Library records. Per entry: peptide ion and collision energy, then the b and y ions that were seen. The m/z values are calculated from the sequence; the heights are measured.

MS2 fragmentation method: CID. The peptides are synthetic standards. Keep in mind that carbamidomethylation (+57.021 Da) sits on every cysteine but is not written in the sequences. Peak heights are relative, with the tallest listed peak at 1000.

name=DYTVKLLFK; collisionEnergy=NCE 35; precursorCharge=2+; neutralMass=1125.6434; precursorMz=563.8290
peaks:
980.545 = 100 b8 / 848.560 = 380 y7 / 833.477 = 110 b7 / 747.513 = 230 y6 / 720.393 = 80 b6 / 648.444 = 290 y5
607.309 = 10 b5 / 520.349 = 260 y4 / 506.315 = 1000 y8(2+) / 490.776 = 40 b8(2+) / 479.214 = 40 b4 / 424.784 = 570 y7(2+)
417.242 = 30 b7(2+) / 407.265 = 80 y3 / 380.145 = 110 b3 / 374.260 = 30 y6(2+) / 294.181 = 140 y2 / 279.098 = 110 b2
260.678 = 20 y4(2+)
//

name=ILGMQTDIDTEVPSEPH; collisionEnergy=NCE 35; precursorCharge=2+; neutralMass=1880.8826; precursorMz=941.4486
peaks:
1726.820 = 10 b16 / 1655.722 = 10 y15 / 1629.768 = 50 b15 / 1467.660 = 30 y13 / 1339.601 = 90 y12 / 1316.640 = 660 b12
1238.554 = 70 y11 / 1217.572 = 100 b11 / 1123.527 = 60 y10 / 1088.529 = 30 b10 / 1010.443 = 150 y9 / 987.482 = 50 b9
895.416 = 80 y8 / 884.907 = 10 y16(2+) / 872.455 = 70 b8 / 828.365 = 20 y15(2+) / 794.368 = 30 y7 / 759.371 = 50 b7
665.325 = 170 y6 / 644.344 = 10 b6 / 566.257 = 1000 y5 / 543.296 = 10 b5 / 469.204 = 20 y4
//

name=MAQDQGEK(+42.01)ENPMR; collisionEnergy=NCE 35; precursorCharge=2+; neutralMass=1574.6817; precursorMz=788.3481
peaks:
1401.577 = 130 b12 / 1373.611 = 20 y11 / 1270.537 = 20 b11 / 1245.553 = 400 y10 / 1173.484 = 660 b10 / 1130.526 = 320 y9
1059.441 = 530 b9 / 1002.467 = 940 y8 / 945.446 = 180 y7 / 930.399 = 170 b8 / 816.403 = 520 y6 / 760.293 = 380 b7
722.828 = 100 y12(2+) / 701.292 = 20 b12(2+) / 687.309 = 440 y11(2+) / 646.298 = 690 y5 / 631.250 = 80 b6 / 623.280 = 50 y10(2+)
587.246 = 10 b10(2+) / 574.229 = 200 b5 / 565.767 = 20 y9(2+) / 530.224 = 30 b9(2+) / 517.255 = 1000 y4 / 473.227 = 20 y7(2+)
465.703 = 10 b8(2+) / 446.170 = 190 b4 / 408.705 = 20 y6(2+) / 403.212 = 880 y3 / 331.143 = 110 b3 / 306.159 = 30 y2
//

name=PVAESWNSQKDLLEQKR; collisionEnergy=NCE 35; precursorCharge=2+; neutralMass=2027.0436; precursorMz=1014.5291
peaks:
1853.939 = 140 b16 / 1831.930 = 20 y15 / 1760.893 = 20 y14 / 1725.844 = 40 b15 / 1631.850 = 130 y13 / 1597.786 = 150 b14
1544.818 = 150 y12 / 1468.743 = 110 b13 / 1358.739 = 370 y11 / 1355.659 = 100 b12 / 1244.696 = 470 y10 / 1242.575 = 440 b11
1157.664 = 150 y9 / 1127.548 = 120 b10 / 1029.605 = 290 y8 / 999.453 = 30 b9 / 966.003 = 90 y16(2+) / 927.473 = 30 b16(2+)
916.469 = 660 y15(2+) / 901.510 = 560 y7 / 880.950 = 110 y14(2+) / 871.394 = 100 b8 / 863.426 = 40 b15(2+) / 816.429 = 550 y13(2+)
799.396 = 40 b14(2+) / 786.483 = 1000 y6 / 784.362 = 60 b7 / 772.913 = 80 y12(2+) / 679.873 = 20 y11(2+) / 673.399 = 220 y5
670.320 = 40 b6 / 622.852 = 10 y10(2+) / 560.315 = 180 y4 / 484.240 = 40 b5 / 431.272 = 220 y3 / 397.208 = 80 b4
303.214 = 10 y2
//

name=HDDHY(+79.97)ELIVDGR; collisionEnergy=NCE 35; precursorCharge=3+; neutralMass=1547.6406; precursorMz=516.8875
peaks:
1103.419 = 40 b8 / 1044.476 = 10 y8 / 990.335 = 210 b7 / 877.251 = 60 b6 / 801.446 = 60 y7 / 748.209 = 40 b5
706.298 = 120 y11(2+) / 687.772 = 20 b11(2+) / 672.404 = 150 y6 / 659.261 = 380 b10(2+) / 648.785 = 70 y10(2+) / 601.748 = 170 b9(2+)
591.271 = 50 y9(2+) / 559.320 = 300 y5 / 552.213 = 360 b8(2+) / 522.742 = 10 y8(2+) / 505.179 = 310 b4 / 495.671 = 1000 b7(2+)
446.236 = 530 y4 / 439.129 = 460 b6(2+) / 401.227 = 200 y7(2+) / 374.608 = 110 b5(2+) / 368.120 = 40 b3 / 347.167 = 170 y3
336.706 = 10 y6(2+) / 280.164 = 30 y5(2+) / 253.093 = 50 b2 / 232.140 = 360 y2 / 223.622 = 20 y4(2+) / 175.119 = 80 y1
//